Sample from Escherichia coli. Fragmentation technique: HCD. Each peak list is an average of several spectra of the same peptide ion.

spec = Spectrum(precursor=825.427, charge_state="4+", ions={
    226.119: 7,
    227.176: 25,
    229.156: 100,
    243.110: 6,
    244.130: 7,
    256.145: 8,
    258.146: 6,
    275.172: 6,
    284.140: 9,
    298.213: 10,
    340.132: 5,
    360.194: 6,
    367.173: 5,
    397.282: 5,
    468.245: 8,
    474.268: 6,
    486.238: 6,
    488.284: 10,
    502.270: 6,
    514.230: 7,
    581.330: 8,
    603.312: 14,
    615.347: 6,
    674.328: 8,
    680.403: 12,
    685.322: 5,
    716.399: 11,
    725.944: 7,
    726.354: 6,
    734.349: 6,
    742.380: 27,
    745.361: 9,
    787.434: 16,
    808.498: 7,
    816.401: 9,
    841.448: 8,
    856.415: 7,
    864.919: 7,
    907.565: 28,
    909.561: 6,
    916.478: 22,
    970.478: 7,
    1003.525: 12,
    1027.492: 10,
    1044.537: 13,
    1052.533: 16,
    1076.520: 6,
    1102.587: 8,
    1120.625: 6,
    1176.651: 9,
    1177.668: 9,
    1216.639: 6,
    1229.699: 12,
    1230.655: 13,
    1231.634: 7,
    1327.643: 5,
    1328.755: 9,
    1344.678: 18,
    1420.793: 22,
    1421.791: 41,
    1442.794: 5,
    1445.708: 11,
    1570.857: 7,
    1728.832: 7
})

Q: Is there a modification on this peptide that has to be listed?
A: No, there is none to report.

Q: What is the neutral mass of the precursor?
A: Applying (m/z − 1.00728) × 4 yields 3297.679 Da.

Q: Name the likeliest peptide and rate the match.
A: ILAVVPHGEIEAVNQPWTNWQEALDNVQK (near certain, 99%)

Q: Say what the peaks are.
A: 227.176 b2; 258.146 y2-NH3; 275.172 y2; 298.213 b3; 397.282 b4; 488.284 y4; 603.312 y5; 615.347 b12++; 716.399 y6; 787.434 y7; 816.401 y13++; 856.415 y14-NH3++; 864.919 y14++; 916.478 y8; 1027.492 y9-NH3; 1044.537 y9; 1229.699 b12; 1327.643 y11-NH3; 1328.755 b13; 1344.678 y11; 1442.794 b14; 1445.708 y12; 1570.857 b15; 1728.832 y14

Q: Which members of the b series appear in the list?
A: b2, b3, b4, b12, b13, b14 and b15.

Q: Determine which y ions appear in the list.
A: y2, y4, y5, y6, y7, y8, y9, y11, y12, y13 and y14.

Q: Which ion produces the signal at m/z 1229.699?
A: The ion b12 gives the peak at m/z 1229.699; it corresponds to the first 12 residues (ILAVVPHGEIEA), charge 1+.